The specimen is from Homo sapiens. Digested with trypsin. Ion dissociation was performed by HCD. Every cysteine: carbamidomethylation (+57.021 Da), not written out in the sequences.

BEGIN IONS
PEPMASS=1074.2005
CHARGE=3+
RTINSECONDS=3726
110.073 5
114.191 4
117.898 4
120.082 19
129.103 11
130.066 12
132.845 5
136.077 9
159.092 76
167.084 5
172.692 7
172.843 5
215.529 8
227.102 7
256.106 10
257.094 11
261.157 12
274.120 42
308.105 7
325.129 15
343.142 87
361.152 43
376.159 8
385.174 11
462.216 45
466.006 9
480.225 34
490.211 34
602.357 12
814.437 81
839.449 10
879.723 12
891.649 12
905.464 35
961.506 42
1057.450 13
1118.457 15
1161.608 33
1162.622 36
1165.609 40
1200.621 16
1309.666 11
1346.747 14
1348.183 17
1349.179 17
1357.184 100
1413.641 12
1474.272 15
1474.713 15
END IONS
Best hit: WSSFPSEATSSLSEEHLALSLFPDVLENK (confidence 0.90)
Mods: none | Error: +5.7 ppm | Source protein: Interleukin-18 receptor accessory protein (IL18RAP, O95256) | Species: Homo sapiens | Measured neutral mass: 3219.580 Da | Order taken from the database: W1-S2, P5-E7, A8-L19, S20-L21, P23-D24, V25-E27, N28-K29
Fragment matches:
- y(2), 261.157
- y(5), 602.357
- y(7), 814.437
- y(8), 961.506
- y(10), 1161.608
- y(22)++, 1200.621
- y(25)++, 1357.184
- b(2), 274.120
- b(3), 361.152
- y(1)-H2O, 129.103
- y(25)-H2O++, 1348.183
- b(2)-H2O, 256.106
- b(3)-H2O, 343.142
- b(4)-H2O, 490.211
- internal PSEA, 385.174
- imm. H, 110.073
- imm. F, 120.082
- imm. W, 159.092